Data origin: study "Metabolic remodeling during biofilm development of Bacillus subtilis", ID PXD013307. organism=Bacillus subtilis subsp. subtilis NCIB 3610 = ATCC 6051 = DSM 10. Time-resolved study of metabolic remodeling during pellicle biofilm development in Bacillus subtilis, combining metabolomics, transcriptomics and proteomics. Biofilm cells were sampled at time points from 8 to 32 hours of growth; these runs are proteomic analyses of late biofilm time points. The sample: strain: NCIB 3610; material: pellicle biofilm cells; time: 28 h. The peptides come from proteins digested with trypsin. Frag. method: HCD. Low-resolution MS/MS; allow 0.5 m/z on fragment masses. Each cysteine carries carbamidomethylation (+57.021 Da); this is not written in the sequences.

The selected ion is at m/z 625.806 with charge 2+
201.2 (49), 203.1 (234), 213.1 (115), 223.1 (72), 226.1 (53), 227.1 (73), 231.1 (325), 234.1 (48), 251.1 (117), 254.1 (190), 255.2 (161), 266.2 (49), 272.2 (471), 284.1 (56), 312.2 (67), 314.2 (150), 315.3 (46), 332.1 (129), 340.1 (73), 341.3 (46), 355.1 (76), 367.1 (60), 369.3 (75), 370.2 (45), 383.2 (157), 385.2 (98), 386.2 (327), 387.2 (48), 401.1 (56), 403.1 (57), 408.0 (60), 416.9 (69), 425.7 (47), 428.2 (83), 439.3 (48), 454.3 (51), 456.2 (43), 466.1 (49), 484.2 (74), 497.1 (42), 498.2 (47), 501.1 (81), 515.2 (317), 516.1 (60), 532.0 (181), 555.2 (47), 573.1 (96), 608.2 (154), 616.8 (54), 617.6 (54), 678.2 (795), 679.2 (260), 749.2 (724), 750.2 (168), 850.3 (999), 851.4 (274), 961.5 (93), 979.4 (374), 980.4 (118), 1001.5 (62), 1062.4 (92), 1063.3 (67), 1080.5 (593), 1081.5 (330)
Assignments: y3 +NPR at 386.2, y4 +E at 515.2, y5 +Y at 678.2, y6 +A at 749.2, y7 +T at 850.3, y7(2+) at 425.7, y8 +E at 979.4, y9 +T at 1080.5, b4 at 401.1, b6 +TA at 573.1, y3-NH3 at 369.3, y4-H2O at 497.1, y4-NH3 at 498.2, y9-H2O at 1062.4, y9-H2O(2+) at 532.0, b4-H2O at 383.2, b5-H2O at 484.2, b6-H2O at 555.2, b3-H2O or y2-H2O at 254.1, y2 or b3 at 272.2, b9-H2O or y8-H2O at 961.5, p-H2O(2+) at 616.8, y3 13C at 387.2, y4 13C at 516.1, y5 13C at 679.2, y6 13C at 750.2, y7 13C at 851.4, y8 13C at 980.4, y9-H2O 13C at 1063.3, y9 13C at 1081.5
Match: AVTETAYENPR
Confidence: 99%
PTMs: none
Elemental formula: C53H83N15O20
Monoisotopic mass: 1249.5939 Da
Intensity explained: 71%
Bond coverage: 7 of 10
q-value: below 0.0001
From protein: GTP cyclohydrolase FolE2 (folE2, P94398)
Position in protein: 244-254
Residues the ladder does not order: A1-V2, N9-R11